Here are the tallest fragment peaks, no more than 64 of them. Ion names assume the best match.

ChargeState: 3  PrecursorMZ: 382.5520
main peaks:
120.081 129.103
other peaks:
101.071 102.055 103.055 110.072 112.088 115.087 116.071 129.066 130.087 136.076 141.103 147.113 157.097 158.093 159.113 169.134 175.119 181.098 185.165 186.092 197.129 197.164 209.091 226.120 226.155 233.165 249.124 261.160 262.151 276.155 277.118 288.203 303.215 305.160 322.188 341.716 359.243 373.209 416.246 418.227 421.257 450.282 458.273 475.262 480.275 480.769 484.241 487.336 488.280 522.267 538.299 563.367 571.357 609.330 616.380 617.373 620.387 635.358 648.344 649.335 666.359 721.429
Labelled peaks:
175.12 y1
303.22 y2
450.28 y3
563.37 y4
620.39 y5
721.43 y6
158.09 y1-17
416.25 y7-18(2+)
480.28 y8-18(2+)
480.77 y8-17(2+)
141.10 a2
101.07 imm(Q)
112.09 imm(R-17)
120.08 imm(F)
Proposed peptides:
1. APQQTGLFKR: 99%
Chemical formula: C51H84N16O14 | Monoisotopic mass: 1144.6353 Da | Error: -1.0 ppm | Precursor neutral mass: 1144.634 Da | Order not fixed by the main ion series: A1-Q4

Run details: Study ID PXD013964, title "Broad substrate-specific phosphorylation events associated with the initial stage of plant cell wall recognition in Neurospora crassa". The sample material stems from Neurospora crassa. Cleaved with trypsin. Spectrometer: Q Exactive.